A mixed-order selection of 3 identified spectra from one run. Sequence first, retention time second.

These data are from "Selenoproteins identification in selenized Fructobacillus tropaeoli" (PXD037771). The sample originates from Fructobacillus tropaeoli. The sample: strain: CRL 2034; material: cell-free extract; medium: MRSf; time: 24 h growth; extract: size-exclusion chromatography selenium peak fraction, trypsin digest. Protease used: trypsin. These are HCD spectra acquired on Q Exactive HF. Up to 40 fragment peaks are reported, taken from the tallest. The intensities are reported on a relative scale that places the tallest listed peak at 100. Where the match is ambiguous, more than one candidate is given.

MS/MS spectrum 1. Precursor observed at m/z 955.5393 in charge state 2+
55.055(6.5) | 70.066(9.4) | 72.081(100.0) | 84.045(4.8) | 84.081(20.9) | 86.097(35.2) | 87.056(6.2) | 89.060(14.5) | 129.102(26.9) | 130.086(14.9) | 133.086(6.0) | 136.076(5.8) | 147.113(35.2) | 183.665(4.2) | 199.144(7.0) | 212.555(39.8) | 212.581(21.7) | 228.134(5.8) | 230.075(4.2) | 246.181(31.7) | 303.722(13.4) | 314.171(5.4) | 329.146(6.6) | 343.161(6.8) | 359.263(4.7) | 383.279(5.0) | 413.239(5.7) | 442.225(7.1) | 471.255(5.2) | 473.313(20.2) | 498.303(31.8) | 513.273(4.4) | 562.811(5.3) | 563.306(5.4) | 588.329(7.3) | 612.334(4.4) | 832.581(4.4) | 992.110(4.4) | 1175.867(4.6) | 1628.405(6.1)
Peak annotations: imm V (72.081); y1 (147.113); imm L/I (86.097); b4 (498.303); y2 (246.181); y1-H2O (129.102); imm K-NH3 (84.081); y4 (473.313); y1-NH3 (130.086); y5 (588.329); int VV (199.144); int QDV (343.161); int VDN (329.146); imm N (87.056); int NL (228.134); int DVVV (413.239); int DVV (314.171); b10++ (562.811); b3 (383.279); imm Q-NH3 (84.045); y3 (359.263); b9++ (513.273); b11++ (612.334); int DN (230.075)
ID: RLLDQGQDVVVVDNLVK
P(correct): 99%
RT: 53.5 min

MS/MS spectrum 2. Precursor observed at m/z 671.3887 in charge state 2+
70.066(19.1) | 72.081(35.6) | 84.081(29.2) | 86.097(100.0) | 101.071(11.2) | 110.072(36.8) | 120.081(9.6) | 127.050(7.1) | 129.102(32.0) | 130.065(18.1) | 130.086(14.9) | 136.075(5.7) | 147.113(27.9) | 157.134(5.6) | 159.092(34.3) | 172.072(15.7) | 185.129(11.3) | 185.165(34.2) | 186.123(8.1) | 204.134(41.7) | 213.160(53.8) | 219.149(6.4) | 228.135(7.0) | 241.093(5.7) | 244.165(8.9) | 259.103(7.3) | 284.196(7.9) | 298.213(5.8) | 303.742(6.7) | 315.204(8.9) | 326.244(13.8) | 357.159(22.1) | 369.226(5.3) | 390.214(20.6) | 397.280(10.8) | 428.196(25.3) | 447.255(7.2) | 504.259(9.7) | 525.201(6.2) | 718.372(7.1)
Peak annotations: imm L/I (86.097); b2 (213.160); imm V (72.081); a2 (185.165); y1-H2O (129.102); imm K-NH3 (84.081); y1 (147.113); y1-NH3 (130.086); b3 (326.244); int IA (185.129); imm Q (101.071); b4 (397.280); int IAV (284.196); y4 (447.255); y7 (718.372); int VQ (228.135); int LIA (298.213); int IA-CO (157.134)
ID: VLIAVQGDVTAQK
P(correct): 99%
RT: 48.3 min

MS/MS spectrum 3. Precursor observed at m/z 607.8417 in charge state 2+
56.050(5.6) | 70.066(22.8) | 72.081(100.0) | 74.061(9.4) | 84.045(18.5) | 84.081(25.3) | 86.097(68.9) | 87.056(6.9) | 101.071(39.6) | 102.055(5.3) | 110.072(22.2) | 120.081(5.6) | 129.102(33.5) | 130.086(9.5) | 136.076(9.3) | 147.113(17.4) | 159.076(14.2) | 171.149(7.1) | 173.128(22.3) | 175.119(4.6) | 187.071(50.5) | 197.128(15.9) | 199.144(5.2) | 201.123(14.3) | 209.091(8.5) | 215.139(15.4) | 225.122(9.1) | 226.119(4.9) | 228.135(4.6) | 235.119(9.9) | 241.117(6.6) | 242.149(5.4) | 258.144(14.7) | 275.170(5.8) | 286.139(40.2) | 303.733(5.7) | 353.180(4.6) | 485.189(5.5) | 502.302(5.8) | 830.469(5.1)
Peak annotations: imm V (72.081); imm L/I (86.097); b2 (187.071); b3 (286.139); imm Q (101.071); y1-H2O (129.102); imm K-NH3 (84.081); int VT-CO (173.128); imm Q-NH3 (84.045); y1 (147.113); a3 (258.144); int VT (201.123); a2 (159.076); y1-NH3 (130.086); imm T (74.061); int VV-CO (171.149); imm N (87.056); y2 (275.170); y4 (502.302); int LQ (242.149); int VV (199.144); y7 (830.469); int VQ (228.135)
ID: DAVVTVQNLQK
P(correct): 99%
RT: 38.7 min